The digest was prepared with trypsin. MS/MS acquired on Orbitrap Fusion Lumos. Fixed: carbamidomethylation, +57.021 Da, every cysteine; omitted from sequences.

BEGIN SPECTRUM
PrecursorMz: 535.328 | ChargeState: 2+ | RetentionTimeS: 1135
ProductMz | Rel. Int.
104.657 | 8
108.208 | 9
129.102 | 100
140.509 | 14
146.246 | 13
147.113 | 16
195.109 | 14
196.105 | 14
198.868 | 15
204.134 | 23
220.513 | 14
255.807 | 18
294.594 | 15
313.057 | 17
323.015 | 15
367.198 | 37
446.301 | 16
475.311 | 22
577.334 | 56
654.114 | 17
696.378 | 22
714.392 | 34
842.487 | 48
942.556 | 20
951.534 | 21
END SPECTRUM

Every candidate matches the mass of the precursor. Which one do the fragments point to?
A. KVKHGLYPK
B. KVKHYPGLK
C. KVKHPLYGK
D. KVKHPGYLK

Answer: C (KVKHPLYGK). Ion types: b and y; matched: 4 for A, 4 for B, 6 for C and 4 for D.

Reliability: firm, 99%
Explained peaks: y(1)-H2O = 129.102, y(1) = 147.113, y(2) = 204.134, y(3) = 367.198, b(4)-H2O = 475.311, y(5) = 577.334, y(6) = 714.392, y(7) = 842.487